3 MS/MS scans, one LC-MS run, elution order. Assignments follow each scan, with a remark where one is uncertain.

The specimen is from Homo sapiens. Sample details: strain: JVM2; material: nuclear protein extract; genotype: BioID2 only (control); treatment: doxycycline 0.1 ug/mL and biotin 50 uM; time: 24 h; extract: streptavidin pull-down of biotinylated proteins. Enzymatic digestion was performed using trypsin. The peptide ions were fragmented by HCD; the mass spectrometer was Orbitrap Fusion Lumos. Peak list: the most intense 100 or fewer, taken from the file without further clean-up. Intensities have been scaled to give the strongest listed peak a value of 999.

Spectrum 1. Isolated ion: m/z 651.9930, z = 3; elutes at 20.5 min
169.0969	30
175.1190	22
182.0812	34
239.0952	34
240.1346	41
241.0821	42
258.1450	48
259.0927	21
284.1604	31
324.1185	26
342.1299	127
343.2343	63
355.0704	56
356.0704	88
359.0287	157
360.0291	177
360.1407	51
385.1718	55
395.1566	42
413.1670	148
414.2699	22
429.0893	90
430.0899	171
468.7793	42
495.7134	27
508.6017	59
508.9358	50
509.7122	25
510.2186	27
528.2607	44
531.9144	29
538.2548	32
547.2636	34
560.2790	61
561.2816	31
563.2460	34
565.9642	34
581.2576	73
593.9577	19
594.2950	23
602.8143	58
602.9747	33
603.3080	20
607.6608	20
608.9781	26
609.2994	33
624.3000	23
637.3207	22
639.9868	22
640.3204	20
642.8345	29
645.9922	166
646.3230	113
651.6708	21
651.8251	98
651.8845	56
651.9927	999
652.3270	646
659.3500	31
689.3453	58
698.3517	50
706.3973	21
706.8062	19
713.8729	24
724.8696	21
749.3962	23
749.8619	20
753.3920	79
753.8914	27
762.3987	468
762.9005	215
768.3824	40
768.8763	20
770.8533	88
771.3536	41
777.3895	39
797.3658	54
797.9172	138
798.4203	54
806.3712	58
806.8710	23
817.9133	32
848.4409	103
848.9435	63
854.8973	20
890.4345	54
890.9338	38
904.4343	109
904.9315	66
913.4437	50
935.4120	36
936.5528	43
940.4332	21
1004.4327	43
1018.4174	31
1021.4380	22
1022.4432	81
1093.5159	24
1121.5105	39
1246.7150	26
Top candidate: unassigned

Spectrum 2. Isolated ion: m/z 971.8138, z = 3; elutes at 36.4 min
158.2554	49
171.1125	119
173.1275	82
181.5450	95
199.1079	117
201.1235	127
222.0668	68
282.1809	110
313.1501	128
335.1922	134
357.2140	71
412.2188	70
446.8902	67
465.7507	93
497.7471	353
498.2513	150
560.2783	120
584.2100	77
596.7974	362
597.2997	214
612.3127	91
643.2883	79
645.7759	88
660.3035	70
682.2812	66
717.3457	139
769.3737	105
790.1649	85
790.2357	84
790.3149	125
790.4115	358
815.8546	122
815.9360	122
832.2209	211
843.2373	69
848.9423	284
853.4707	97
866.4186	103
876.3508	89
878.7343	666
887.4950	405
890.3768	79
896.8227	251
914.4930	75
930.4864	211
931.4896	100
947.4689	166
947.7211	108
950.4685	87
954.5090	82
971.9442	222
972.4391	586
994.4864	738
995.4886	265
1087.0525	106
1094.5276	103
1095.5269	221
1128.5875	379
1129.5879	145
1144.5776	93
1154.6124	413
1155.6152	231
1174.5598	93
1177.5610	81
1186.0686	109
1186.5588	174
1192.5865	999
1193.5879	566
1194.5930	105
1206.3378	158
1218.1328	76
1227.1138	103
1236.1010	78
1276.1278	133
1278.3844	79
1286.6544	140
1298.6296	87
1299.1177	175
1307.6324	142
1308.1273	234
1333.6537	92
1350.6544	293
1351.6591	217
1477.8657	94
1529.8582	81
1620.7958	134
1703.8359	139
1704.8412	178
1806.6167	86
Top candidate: LSVGSVTSRPST[Phospho]PTLGTPTPQTM[Oxidation]SVSTK 0.45; LSVGSVTSRPS[Phospho]TPTLGTPTPQTM[Oxidation]SVSTK 0.40; LSVGSVTSRPSTPT[Phospho]LGTPTPQTM[Oxidation]SVSTK 0.05
The peaks do not settle the modification site.
Organism: Homo sapiens
What each peak is (first sequence):
internal LG: 171.1125
a2: 173.1275
internal PT: 199.1079
b2: 201.1235
b3-H2O: 282.1809
y3: 335.1922
b4: 357.2140
y9-CH4SO++: 465.7507
y9++: 497.7471
y9++ iso1: 498.2513
y11++: 596.7974
y11++ iso1: 597.2997
internal PQTM[Oxidation]SV: 660.3035
y7: 769.3737
b9: 887.4950
y9-CH4SO: 930.4864
y9-CH4SO iso1: 931.4896
y9: 994.4864
y9 iso1: 995.4886
y10: 1095.5269
y11-CH4SO: 1128.5875
y11-CH4SO iso1: 1129.5879
b12-H3PO4: 1154.6124
b12-H3PO4 iso1: 1155.6152
y22-NH3++: 1177.5610
y22++: 1186.0686
y11: 1192.5865
y11 iso1: 1193.5879
y11 iso2: 1194.5930
y13-CH4SO: 1286.6544
y25-H2O++: 1298.6296
y25-NH3++: 1299.1177
y25++: 1307.6324
y25++ iso1: 1308.1273
y13: 1350.6544
y13 iso1: 1351.6591
b16: 1620.7958
b17-H2O: 1703.8359
b17-H2O iso1: 1704.8412

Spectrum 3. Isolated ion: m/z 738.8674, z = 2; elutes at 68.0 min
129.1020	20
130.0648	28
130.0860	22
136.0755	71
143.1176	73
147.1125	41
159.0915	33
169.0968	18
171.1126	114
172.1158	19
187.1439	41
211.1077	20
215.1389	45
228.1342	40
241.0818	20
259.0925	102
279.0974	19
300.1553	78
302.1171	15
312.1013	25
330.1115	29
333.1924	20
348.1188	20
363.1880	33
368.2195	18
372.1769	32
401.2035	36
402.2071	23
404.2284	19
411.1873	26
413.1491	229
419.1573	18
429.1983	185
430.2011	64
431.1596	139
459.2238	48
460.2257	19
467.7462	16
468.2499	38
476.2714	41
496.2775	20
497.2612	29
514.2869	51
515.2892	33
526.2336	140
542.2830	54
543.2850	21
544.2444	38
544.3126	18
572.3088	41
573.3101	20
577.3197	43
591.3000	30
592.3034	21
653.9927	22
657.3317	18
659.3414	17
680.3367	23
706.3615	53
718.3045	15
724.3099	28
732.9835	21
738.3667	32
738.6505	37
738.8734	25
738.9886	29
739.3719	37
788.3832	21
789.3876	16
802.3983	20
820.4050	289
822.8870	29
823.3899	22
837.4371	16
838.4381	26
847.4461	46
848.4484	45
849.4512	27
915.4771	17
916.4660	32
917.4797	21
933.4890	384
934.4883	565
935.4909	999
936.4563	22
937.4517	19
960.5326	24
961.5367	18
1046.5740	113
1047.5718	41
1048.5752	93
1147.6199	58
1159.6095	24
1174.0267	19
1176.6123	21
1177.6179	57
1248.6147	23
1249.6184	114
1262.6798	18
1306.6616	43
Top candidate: C[Pyro-carbamidomethyl]SVTLLNETESLK 0.70
What each peak is:
y1-H2O: 129.1020
y1-NH3: 130.0860
y1: 147.1125
a3: 302.1171
b3-H2O: 312.1013
b3: 330.1115
b4-H2O: 413.1491
b4: 431.1596
y4: 476.2714
b5-H2O: 526.2336
b5: 544.2444
y5: 577.3197
b6: 657.3317
y6: 706.3615
y7-H2O: 802.3983
y7: 820.4050
y8-H2O: 915.4771
y8-NH3: 916.4660
y8: 933.4890
y9: 1046.5740
y9 iso1: 1047.5718
y10: 1147.6199